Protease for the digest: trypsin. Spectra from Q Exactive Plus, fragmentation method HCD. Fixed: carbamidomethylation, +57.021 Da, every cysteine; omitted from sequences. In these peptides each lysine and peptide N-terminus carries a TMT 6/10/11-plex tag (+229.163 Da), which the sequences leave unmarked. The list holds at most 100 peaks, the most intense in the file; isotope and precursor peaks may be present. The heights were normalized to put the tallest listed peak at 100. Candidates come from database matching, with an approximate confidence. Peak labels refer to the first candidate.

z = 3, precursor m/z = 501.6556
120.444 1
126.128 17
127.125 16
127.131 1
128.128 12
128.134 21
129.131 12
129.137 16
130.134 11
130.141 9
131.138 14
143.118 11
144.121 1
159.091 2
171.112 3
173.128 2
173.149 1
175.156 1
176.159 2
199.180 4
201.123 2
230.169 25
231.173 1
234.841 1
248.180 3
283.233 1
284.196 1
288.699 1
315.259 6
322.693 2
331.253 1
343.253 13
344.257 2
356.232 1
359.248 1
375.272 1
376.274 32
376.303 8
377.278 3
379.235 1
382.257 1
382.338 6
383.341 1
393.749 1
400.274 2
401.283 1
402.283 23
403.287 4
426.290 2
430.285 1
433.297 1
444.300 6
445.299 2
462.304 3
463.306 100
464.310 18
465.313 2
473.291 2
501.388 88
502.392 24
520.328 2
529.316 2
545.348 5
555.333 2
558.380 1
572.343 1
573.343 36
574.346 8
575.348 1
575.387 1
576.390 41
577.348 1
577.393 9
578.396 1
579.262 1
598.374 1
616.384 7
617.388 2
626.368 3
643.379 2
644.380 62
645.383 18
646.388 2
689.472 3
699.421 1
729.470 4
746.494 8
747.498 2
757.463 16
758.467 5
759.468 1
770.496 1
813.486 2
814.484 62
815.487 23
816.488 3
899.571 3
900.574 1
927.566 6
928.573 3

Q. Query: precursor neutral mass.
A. Take the m/z, subtract 1.00728, multiply what remains by 3, and you get 1501.945 Da.

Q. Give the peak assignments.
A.
376.274: y1+
463.306: y2+
576.390: y3+
288.699: y3++
689.472: y4+
746.494: y5+
343.253: b1+
444.300: b2+
573.343: b3+
644.380: b4+
757.463: b5+
814.484: b6+
927.566: b7+
359.248: y1-NH3+
445.299: y2-H2O+
558.380: y3-H2O+
729.470: y5-NH3+
572.343: y9-NH3++
426.290: b2-H2O+
555.333: b3-H2O+
626.368: b4-H2O+
315.259: a1+
545.348: a3+
616.384: a4+
899.571: a7+
143.118: IG-CO internal
171.112: IG internal
173.128: IS-CO internal
201.123: IS internal
284.196: IGI internal
230.169: tag ion
126.128: reporter ion
127.125: reporter ion
127.131: reporter ion
128.128: reporter ion
128.134: reporter ion
129.131: reporter ion
129.137: reporter ion
130.134: reporter ion
130.141: reporter ion
131.138: reporter ion
144.121: IG-CO internal 13C
231.173: tag ion 13C
344.257: b1+ 13C
377.278: y1+ 13C
464.310: y2+ 13C
465.313: y2+ 13C2
574.346: b3+ 13C
575.348: b3+ 13C2
577.393: y3+ 13C
578.396: y3+ 13C2
617.388: a4+ 13C
645.383: b4+ 13C
646.388: b4+ 13C2
747.498: y5+ 13C
758.467: b5+ 13C
759.468: b5+ 13C2
815.487: b6+ 13C
816.488: b6+ 13C2
900.574: a7+ 13C
928.573: b7+ 13C

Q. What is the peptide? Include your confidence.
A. ITEAIGIISK
Reliability: high
Other possibilities: none close